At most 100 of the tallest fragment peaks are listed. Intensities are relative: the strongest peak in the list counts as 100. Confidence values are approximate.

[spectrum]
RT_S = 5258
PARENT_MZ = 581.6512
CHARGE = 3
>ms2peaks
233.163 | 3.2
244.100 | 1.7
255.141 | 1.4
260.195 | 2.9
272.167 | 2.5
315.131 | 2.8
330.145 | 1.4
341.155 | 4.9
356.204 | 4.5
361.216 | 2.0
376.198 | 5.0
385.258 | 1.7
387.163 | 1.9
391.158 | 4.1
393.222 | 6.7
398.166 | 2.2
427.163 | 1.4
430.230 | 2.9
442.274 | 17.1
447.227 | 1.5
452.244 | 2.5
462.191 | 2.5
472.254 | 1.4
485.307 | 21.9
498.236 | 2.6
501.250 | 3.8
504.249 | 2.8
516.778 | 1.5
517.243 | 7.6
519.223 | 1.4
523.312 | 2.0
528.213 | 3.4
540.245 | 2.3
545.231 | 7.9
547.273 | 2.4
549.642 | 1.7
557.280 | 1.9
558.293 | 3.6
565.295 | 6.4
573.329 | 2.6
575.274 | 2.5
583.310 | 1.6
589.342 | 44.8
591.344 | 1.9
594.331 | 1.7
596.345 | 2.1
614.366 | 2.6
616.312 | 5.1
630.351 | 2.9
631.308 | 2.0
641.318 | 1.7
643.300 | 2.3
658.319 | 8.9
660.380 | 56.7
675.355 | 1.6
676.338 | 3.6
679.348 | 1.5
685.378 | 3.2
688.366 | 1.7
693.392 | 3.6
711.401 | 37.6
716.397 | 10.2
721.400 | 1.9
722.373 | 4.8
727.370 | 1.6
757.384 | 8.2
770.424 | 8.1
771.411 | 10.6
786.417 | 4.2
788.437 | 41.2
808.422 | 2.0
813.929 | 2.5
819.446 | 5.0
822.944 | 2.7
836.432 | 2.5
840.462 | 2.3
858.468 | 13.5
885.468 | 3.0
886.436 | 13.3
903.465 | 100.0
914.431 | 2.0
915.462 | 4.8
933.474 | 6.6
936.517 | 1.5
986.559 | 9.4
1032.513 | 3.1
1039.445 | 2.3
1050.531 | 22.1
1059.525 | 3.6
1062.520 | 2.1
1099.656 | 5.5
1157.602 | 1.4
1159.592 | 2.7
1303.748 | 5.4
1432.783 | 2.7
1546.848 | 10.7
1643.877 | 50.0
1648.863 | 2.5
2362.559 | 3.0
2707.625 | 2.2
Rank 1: VPDQGFIKFPEPGAIK (confident)
Mass error: -4.9 ppm
Intensity explained: 30%
Cleavages seen: 11 of 15
Protein: Small proline-rich protein 3 (SPRR3, Q9UBC9)
Ion assignments:
  260.195 y2
  356.204 y7²⁺
  398.166 int. PDQG
  485.307 y5
  516.778 b9²⁺
  545.231 int. PDQGF
  565.295 b10²⁺
  596.345 y6-H2O
  658.319 int. PDQGFI
  693.392 y7-H2O
  711.401 y7
  716.397 y13²⁺
  757.384 b7
  813.929 y15-NH3²⁺
  840.462 y8-H2O
  858.468 y8
  885.468 b8
  986.559 y9
  1099.656 y10
  1303.748 y12
  1546.848 y14
  1643.877 y15
Probably mixed in: LFDQAFGLPR/2 at m/z 582.31, with y4 442.274, y5 589.342, y6 660.380, y7 788.437, y8 903.465, y9 1050.531

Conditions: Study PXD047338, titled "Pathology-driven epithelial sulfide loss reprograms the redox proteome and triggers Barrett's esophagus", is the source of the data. The sample was prepared from Homo sapiens. The study examines protein persulfidation and total proteome changes in esophageal epithelium across healthy squamous, reflux-exposed (GERD) and metaplastic (Barrett's esophagus) tissue from patients. Experimental models altering hydrogen sulfide levels are also used. Sample details: material: esophageal biopsy. Digest: trypsin. Recorded on timsTOF Pro 2.